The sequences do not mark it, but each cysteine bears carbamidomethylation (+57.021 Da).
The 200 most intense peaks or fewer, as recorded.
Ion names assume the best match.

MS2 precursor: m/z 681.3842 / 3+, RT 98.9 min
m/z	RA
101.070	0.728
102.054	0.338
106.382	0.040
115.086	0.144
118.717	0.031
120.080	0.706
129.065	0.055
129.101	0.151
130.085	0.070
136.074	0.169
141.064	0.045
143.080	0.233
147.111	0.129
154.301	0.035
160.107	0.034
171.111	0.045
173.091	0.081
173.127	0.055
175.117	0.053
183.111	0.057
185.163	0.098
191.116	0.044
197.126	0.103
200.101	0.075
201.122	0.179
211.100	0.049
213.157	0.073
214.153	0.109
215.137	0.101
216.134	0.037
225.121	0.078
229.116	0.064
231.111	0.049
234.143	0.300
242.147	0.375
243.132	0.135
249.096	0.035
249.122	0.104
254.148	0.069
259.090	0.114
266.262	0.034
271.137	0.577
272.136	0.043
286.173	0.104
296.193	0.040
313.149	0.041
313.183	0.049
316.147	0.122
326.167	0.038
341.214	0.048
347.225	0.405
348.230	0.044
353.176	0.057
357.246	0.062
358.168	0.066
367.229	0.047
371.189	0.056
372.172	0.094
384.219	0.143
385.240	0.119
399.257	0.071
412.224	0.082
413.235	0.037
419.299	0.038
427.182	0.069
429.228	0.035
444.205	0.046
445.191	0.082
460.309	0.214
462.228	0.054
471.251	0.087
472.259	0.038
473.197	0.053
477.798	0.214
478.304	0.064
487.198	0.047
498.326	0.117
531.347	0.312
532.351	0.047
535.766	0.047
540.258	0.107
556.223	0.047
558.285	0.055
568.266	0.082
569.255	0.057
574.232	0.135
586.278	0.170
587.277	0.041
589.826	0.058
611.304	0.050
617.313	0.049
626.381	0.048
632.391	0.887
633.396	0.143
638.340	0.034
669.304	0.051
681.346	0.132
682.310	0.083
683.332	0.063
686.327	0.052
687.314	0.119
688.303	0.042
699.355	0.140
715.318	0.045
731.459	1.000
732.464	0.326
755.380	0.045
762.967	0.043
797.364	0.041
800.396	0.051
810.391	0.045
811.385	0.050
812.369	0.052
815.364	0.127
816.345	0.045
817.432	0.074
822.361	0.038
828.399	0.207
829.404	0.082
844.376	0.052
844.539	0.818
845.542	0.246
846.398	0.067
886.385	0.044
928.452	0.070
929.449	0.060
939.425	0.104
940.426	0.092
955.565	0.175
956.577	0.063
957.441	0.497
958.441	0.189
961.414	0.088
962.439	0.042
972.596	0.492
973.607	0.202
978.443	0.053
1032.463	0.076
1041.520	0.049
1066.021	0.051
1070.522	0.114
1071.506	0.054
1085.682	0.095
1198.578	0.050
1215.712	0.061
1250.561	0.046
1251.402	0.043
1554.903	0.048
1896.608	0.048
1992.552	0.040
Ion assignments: 101.070 (imm. Q), 102.054 (imm. E), 115.086 (a2), 129.101 (y1-H2O), 130.085 (y1-NH3), 143.080 (b2), 147.111 (y1), 173.091 (internal TA), 173.127 (internal LS-CO), 183.111 (internal LS-H2O), 185.163 (internal LV-CO), 200.101 (internal AQ), 201.122 (internal LS), 213.157 (internal LV), 214.153 (internal QL-CO), 215.137 (internal LE-CO), 216.134 (y2-H2O), 225.121 (internal LE-H2O), 229.116 (internal DL), 234.143 (y2), 242.147 (internal QL), 243.132 (internal LE), 259.090 (internal EE), 271.137 (b3), 286.173 (internal TAI), 313.183 (internal AQL), 316.147 (internal LSD), 341.214 (internal QLV), 347.225 (y3), 348.230 (y3 M+1), 353.176 (internal EIQ-H2O), 371.189 (internal EIQ), 372.172 (internal LEE), 384.219 (b4), 385.240 (internal LVTA), 399.257 (internal TAIL), 429.228 (internal LSDL), 444.205 (internal QLSD), 445.191 (internal SDLE), 460.309 (y4), 471.251 (b5), 477.798 (y9-H2O²⁺), 478.304 (y9-H2O²⁺ M+1), 487.198 (internal DLEE), 531.347 (y5), 532.351 (y5 M+1), 558.285 (a6), 568.266 (b6-H2O), 569.255 (b6-NH3), 586.278 (b6), 587.277 (b6 M+1), 632.391 (y6), 633.396 (y6 M+1), 699.355 (b7), 731.459 (y7), 732.464 (y7 M+1), 810.391 (b8-H2O), 828.399 (b8), 829.404 (b8 M+1), 844.539 (y8), 845.542 (y8 M+1), 929.449 (a9), 939.425 (b9-H2O), 940.426 (b9-H2O M+1), 955.565 (y9-NH3), 957.441 (b9), 958.441 (b9 M+1), 972.596 (y9), 973.607 (y9 M+1), 1070.522 (b10), 1085.682 (y10), 1198.578 (b11)
Possible sequences:
  AAQLSDLEEIQLVTAILSK	0.99
Modified residues: none
Elemental formula: C90H156N22O31
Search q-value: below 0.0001
Measured neutral mass: 2041.131 Da
Order not fixed by the main ion series: none

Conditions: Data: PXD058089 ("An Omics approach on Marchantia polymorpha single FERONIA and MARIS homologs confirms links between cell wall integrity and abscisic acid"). Material from Marchantia polymorpha was analysed. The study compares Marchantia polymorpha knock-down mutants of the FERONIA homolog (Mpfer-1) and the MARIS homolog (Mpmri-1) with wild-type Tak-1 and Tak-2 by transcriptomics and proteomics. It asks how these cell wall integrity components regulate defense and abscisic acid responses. Conditions of this sample: run type: fraction series; material: thallus with rhizoids; pooled conditions: Tak-1, Tak-2, Mpfer-1, Mpmri-1; extract: strong cation exchange fractionation; fraction: SCX fraction 8. Enzymatic digestion was performed using trypsin. The instrument in this experiment was Q Exactive Plus; ions were fragmented by HCD.